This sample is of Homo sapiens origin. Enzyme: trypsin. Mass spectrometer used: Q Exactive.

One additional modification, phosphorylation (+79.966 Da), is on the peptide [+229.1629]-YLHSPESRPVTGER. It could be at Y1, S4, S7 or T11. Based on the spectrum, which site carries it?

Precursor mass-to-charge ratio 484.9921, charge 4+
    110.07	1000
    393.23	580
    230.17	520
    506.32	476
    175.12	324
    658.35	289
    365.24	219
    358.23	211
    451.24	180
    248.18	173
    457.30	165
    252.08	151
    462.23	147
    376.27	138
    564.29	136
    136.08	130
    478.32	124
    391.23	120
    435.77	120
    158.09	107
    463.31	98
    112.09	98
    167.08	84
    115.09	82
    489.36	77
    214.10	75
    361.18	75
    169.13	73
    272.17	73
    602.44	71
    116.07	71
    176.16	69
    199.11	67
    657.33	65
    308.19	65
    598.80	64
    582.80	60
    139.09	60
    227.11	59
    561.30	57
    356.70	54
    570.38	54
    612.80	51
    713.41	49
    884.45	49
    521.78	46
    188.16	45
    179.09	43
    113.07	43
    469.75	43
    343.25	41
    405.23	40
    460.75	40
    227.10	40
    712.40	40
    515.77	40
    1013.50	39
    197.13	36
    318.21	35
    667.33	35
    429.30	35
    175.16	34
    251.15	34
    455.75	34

Compatible with b1 at 393.23 and b2 at 506.32: S4. Not compatible: Y1. With the modification on S4 there is a fit to y8²⁺ at 451.24, y9²⁺ at 515.77 and y10²⁺ at 564.29; with it on S7 there is not. Modification at S4 explains y8²⁺ at 451.24, y4 at 462.23 and y6 at 658.35; modification at T11 does not. [+229.1629]-YLHS[+79.9663]PESRPVTGER, with S4 as the site.

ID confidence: high
Peaks accounted for:
175.12 → y1
361.18 → y3
462.23 → y4
561.30 → y5
658.35 → y6
451.24 → y8²⁺
515.77 → y9²⁺
564.29 → y10²⁺
393.23 → b1
506.32 → b2
158.09 → y1-NH3
884.45 → y8-NH3
1013.50 → y9-NH3
598.80 → y11-H3PO4²⁺
667.33 → y12-H3PO4²⁺
712.40 → b4-H3PO4
356.70 → b4-H3PO4²⁺
405.23 → b5-H3PO4²⁺
469.75 → b6-H3PO4²⁺
365.24 → a1
478.32 → a2
169.13 → internal PV-CO
197.13 → internal PV
199.11 → internal PE-CO
227.10 → internal PE
251.15 → internal LH
110.07 → H immonium
112.09 → R-NH3 immonium
136.08 → Y immonium
230.17 → whole tag